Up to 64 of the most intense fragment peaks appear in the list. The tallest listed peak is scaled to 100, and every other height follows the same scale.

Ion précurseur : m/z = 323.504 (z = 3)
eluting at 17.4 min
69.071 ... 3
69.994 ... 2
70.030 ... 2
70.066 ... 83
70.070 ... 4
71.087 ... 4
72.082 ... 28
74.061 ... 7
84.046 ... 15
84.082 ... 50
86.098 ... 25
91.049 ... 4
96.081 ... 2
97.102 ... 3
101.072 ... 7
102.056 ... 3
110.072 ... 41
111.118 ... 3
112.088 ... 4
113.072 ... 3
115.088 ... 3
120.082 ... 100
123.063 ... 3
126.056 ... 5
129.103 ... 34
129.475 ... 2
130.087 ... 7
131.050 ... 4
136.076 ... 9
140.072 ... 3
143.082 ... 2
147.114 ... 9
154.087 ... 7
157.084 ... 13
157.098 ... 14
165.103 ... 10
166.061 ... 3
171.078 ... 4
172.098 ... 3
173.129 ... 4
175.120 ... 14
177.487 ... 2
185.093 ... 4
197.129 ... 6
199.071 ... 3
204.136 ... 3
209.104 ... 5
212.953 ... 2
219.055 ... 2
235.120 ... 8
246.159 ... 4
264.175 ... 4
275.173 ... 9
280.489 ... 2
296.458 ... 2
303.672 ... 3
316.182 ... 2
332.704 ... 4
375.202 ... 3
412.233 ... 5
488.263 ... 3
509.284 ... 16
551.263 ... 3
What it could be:
1. FQSPPHAGK (0.98)
Modified residues: none | Intensity explained: 65% | Backbone bonds with an ion: 6 of 8 | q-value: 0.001
Ions assigned:
69.071 ... 3 "?"
69.994 ... 2 "?"
70.030 ... 2 "?"
70.066 ... 83 "imm. P"
70.070 ... 4 "?"
71.087 ... 4 "?"
72.082 ... 28 "?"
74.061 ... 7 "y1²⁺"
84.046 ... 15 "imm. Q-NH3"
84.082 ... 50 "imm. K-NH3"
86.098 ... 25 "?"
91.049 ... 4 "?"
96.081 ... 2 "?"
97.102 ... 3 "?"
101.072 ... 7 "imm. Q"
102.056 ... 3 "?"
110.072 ... 41 "imm. H"
111.118 ... 3 "?"
112.088 ... 4 "?"
113.072 ... 3 "?"
115.088 ... 3 "?"
120.082 ... 100 "imm. F"
123.063 ... 3 "?"
126.056 ... 5 "?"
129.103 ... 34 "y1-H2O"
129.475 ... 2 "?"
130.087 ... 7 "y1-NH3"
131.050 ... 4 "?"
136.076 ... 9 "?"
140.072 ... 3 "?"
143.082 ... 2 "?"
147.114 ... 9 "y1"
154.087 ... 7 "?"
157.084 ... 13 "?"
157.098 ... 14 "internal SP-CO"
165.103 ... 10 "?"
166.061 ... 3 "?"
171.078 ... 4 "?"
172.098 ... 3 "?"
173.129 ... 4 "?"
175.120 ... 14 "?"
177.487 ... 2 "?"
185.093 ... 4 "internal SP"
197.129 ... 6 "?"
199.071 ... 3 "?"
204.136 ... 3 "y2"
209.104 ... 5 "internal HA"
212.953 ... 2 "?"
219.055 ... 2 "?"
235.120 ... 8 "internal PH"
246.159 ... 4 "?"
264.175 ... 4 "?"
275.173 ... 9 "y3"
280.489 ... 2 "?"
296.458 ... 2 "?"
303.672 ... 3 "y6²⁺"
316.182 ... 2 "?"
332.704 ... 4 "?"
375.202 ... 3 "?"
412.233 ... 5 "y4"
488.263 ... 3 "?"
509.284 ... 16 "y5"
551.263 ... 3 "?"

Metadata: Species sampled: Mus musculus. Sample conditions: strain: C57BL/6; material: testis extract; genotype: Mael knockout; time: 3 months of age; treatment: anti-ORF1p immunoprecipitation; rnase treatment: none. Cleavage enzyme: trypsin. Fragmentation by HCD; spectra measured on Q Exactive.